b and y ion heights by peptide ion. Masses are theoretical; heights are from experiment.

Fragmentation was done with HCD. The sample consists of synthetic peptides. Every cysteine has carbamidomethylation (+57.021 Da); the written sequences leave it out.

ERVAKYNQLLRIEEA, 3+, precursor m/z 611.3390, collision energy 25
[
• 219.098 15 (y(2))
• 286.151 8 (b(2))
• 365.708 10 (y(6)^2)
• 374.211 15 (b(6)^2)
• 431.233 33 (b(7)^2)
• 456.257 23 (b(4))
• 495.262 28 (b(8)^2)
• 543.301 40 (y(9)^2)
• 551.804 45 (b(9)^2)
• 584.352 30 (b(5))
• 608.346 15 (b(10)^2)
• 617.325 35 (y(5))
• 686.396 23 (b(11)^2)
• 730.409 100 (y(6))
• 742.938 15 (b(12)^2)
• 747.415 28 (b(6))
• 773.933 18 (y(13)^2)
• 807.460 68 (b(13)^2)
• 843.493 65 (y(7))
• 871.981 45 (b(14)^2)
• 971.552 28 (y(8))
• 1085.595 12 (y(9))
]

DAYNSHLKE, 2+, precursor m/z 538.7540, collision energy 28
[
• 148.060 30 (y(1))
• 187.071 51 (b(2))
• 276.155 51 (y(2))
• 350.135 19 (b(3))
• 364.190 6 (y(6)^2)
• 389.239 23 (y(3))
• 445.722 100 (y(7)^2)
• 464.178 6 (b(4))
• 465.227 13 (b(8)^2)
• 481.241 40 (y(8)^2)
• 526.298 17 (y(4))
• 551.210 6 (b(5))
• 613.330 32 (y(5))
• 688.269 15 (b(6))
• 727.373 64 (y(6))
• 801.353 25 (b(7))
• 890.437 51 (y(7))
• 929.448 8 (b(8))
]

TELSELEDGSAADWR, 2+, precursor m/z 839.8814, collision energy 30
[
• 175.119 8 (y(1))
• 231.098 100 (b(2))
• 344.182 26 (b(3))
• 361.198 87 (y(2))
• 431.214 12 (b(4))
• 476.225 11 (y(3))
• 547.262 9 (y(4))
• 560.256 14 (b(5))
• 618.299 17 (y(5))
• 673.340 7 (b(6))
• 705.331 11 (y(6))
• 724.836 5 (y(13)^2)
• 762.353 59 (y(7))
• 877.380 65 (y(8))
• 917.410 2 (b(8))
• 1006.422 94 (y(9))
• 1119.506 62 (y(10))
• 1248.549 24 (y(11))
• 1318.564 1 (b(13))
• 1335.581 52 (y(12))
• 1448.665 17 (y(13))
]

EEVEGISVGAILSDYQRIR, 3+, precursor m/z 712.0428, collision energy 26
[
• 259.092 19 (b(2))
• 358.161 5 (b(3))
• 487.203 2 (b(4))
• 525.788 1 (y(8)^2)
• 544.225 1 (b(5))
• 582.330 1 (y(9)^2)
• 617.849 2 (y(10)^2)
• 646.359 26 (y(11)^2)
• 657.309 1 (b(6))
• 695.894 14 (y(12)^2)
• 735.426 2 (y(5))
• 739.410 100 (y(13)^2)
• 795.952 17 (y(14)^2)
• 824.462 85 (y(15)^2)
• 888.984 68 (y(16)^2)
• 938.518 36 (y(17)^2)
• 1003.039 1 (y(18)^2)
]

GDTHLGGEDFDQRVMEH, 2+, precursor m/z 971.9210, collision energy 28
[
• 156.077 37 (y(1))
• 285.119 11 (y(2))
• 411.162 69 (b(4))
• 416.160 9 (y(3))
• 524.246 60 (b(5))
• 581.268 20 (b(6))
• 638.289 6 (b(7))
• 671.329 3 (y(5))
• 710.302 3 (y(12)^2)
• 766.844 17 (y(13)^2)
• 767.332 11 (b(8))
• 799.388 60 (y(6))
• 829.865 9 (b(15)^2)
• 835.373 29 (y(14)^2)
• 882.359 14 (b(9))
• 885.897 100 (y(15)^2)
• 894.386 49 (b(16)^2)
• 914.415 6 (y(7))
• 1061.483 20 (y(8))
• 1144.454 34 (b(11))
• 1176.510 14 (y(9))
• 1305.553 6 (y(10))
• 1362.574 14 (y(11))
• 1419.596 86 (y(12))
• 1428.614 6 (b(13))
• 1532.680 31 (y(13))
• 1658.723 3 (b(15))
• 1787.765 9 (b(16))
]

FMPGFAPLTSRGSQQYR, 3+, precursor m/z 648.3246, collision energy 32
[
• 175.119 3 (y(1))
• 279.116 6 (b(2))
• 541.771 2 (y(9)^2)
• 598.313 2 (y(10)^2)
• 646.839 63 (y(11)^2)
• 682.357 26 (y(12)^2)
• 738.353 1 (y(6))
• 755.892 25 (y(13)^2)
• 784.402 59 (y(14)^2)
• 832.929 100 (y(15)^2)
]

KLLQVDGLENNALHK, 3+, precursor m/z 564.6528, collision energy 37
[
• 147.113 22 (y(1))
• 242.186 10 (b(2))
• 284.172 100 (y(2))
• 291.672 3 (y(5)^2)
• 291.702 1 (b(5)^2)
• 348.693 6 (y(6)^2)
• 349.216 3 (b(6)^2)
• 355.270 19 (b(3))
• 377.727 2 (b(7)^2)
• 397.256 29 (y(3))
• 413.214 10 (y(7)^2)
• 468.293 32 (y(4))
• 469.756 3 (y(8)^2)
• 483.329 29 (b(4))
• 498.267 4 (y(9)^2)
• 555.781 3 (y(10)^2)
• 582.336 21 (y(5))
• 582.397 12 (b(5))
• 605.315 2 (y(11)^2)
• 612.833 3 (b(11)^2)
• 648.351 2 (b(12)^2)
• 696.379 56 (y(6))
• 697.424 20 (b(6))
• 754.446 63 (b(7))
• 825.421 45 (y(7))
• 867.530 25 (b(8))
• 938.505 4 (y(8))
• 995.527 12 (y(9))
• 996.572 13 (b(9))
• 1110.554 15 (y(10))
• 1209.622 8 (y(11))
• 1295.695 1 (b(12))
]

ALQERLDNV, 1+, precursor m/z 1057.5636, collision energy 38
[
• 185.128 18 (b(2))
• 313.187 33 (b(3))
• 442.230 11 (b(4))
• 598.331 35 (b(5))
• 616.341 26 (y(5))
• 745.384 4 (y(6))
• 826.442 100 (b(7))
• 940.485 14 (b(8))
]